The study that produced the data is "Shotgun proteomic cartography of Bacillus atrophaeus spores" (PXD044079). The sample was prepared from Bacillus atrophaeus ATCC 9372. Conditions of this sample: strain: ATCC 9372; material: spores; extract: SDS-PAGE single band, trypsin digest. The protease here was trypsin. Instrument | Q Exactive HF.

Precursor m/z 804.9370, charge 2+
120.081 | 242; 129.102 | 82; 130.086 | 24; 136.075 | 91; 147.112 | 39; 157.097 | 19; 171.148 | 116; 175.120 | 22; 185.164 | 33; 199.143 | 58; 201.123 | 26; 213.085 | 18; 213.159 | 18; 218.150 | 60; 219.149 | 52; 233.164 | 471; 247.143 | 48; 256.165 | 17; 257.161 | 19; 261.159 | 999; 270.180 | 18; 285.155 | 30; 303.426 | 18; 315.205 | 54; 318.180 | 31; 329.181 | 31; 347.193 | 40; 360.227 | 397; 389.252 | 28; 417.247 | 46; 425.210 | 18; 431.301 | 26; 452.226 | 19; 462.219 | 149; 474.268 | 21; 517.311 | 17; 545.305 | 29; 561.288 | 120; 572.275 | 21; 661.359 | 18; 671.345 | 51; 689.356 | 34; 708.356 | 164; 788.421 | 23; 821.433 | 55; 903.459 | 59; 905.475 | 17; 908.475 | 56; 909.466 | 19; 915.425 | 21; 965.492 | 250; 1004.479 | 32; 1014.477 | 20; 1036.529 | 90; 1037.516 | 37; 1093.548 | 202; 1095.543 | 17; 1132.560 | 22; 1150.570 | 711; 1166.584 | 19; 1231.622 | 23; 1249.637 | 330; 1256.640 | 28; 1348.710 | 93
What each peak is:
147.11  y1
218.15  y2
347.19  y3
462.22  y4
561.29  y5
708.36  y6
821.43  y7
908.48  y8
965.49  y9
1036.53  y10
1093.55  y11
1150.57  y12
1249.64  y13
1348.71  y14
261.16  b2
360.23  b3
788.42  b9
129.10  y1-H2O
130.09  y1-NH3
201.12  y2-NH3
329.18  y3-H2O
1132.56  y12-H2O
1231.62  y13-H2O
233.16  a2
157.10  int(VG)
171.15  int(VV-CO)
199.14  int(VV)
219.15  int(FV-CO)
247.14  int(FV)
256.17  int(VVG)
285.16  int(VGGA)
120.08  imm F
Suggested sequence: LFVVGGAGSLFVDEAK
Confidence: near certain
Alternative assignments: -
Mods: none; Formula: C75H117N17O22; Calculated monoisotopic mass: 1607.8559 Da; Mass error: +2.2 ppm; Matched intensity: 85%; Bonds covered: 14 of 15; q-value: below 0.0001; From protein: Oxidoreductase (BATR1942_16265, A0ABM5M227); Neutral mass: 1607.859 Da